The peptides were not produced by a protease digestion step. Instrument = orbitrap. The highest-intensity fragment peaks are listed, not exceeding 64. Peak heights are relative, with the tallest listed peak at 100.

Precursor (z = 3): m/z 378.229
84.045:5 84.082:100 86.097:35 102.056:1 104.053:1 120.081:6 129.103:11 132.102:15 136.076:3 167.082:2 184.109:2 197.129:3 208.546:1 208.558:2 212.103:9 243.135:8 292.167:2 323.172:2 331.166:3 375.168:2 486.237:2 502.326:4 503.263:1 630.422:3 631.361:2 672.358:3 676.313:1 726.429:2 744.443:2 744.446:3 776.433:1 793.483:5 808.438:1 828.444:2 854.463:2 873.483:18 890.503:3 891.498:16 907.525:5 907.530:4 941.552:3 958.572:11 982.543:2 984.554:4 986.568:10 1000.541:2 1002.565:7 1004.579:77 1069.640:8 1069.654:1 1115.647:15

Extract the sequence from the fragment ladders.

With a charge of 3+, the precursor at m/z 378.229 amounts to 1131.665 Da as a neutral molecule.

The y ladder begins at 19.018 (water plus a proton) and is read from the C-terminus:
y1 132.102: +113.084 = L/I
y? 502.326: +370.224 = an unresolved gap
y? 630.422: +128.096 = K
y? 793.483: +163.061 = Y
y? 907.525: +114.042 = N
y? 1004.579: +97.054 = P
Difference between MH+ and the last y ion: 128.09 = K

Starting from a proton (1.007), the b series reads from the N-terminus:
b? 503.263: +502.256 = an unresolved gap
b? 631.361: +128.098 = K

These steps get as far as KPNYK{370.224}L, leaving the gaps open. Mass does not tell L from I, so L stands for either.

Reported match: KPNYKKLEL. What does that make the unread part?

- KLE: calculated 370.222, observed 370.224
Calculated mass 1131.665 Da; observed 1131.665 Da.

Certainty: 0.98
Interpreted peaks: {"y1+": 132.102, "y4+": 502.326, "y5+": 630.422, "y6+": 793.483, "y7+": 907.525, "y8+": 1004.579, "b4+": 503.263, "b5+": 631.361, "y2-H2O+": 243.135, "y7-NH3+": 890.503, "y8-H2O+": 986.568, "b3-NH3+": 323.172, "b4-NH3+": 486.237, "b8-NH3+": 984.554, "int(PN-CO)": 184.109, "int(PN)": 212.103, "int(YK)": 292.167, "int(PNY)": 375.168, "int(PNYKKL)": 744.443, "E-H2O immonium": 84.045, "K-NH3 immonium": 84.082, "L/I immonium": 86.097, "E immonium": 102.056, "Y immonium": 136.076}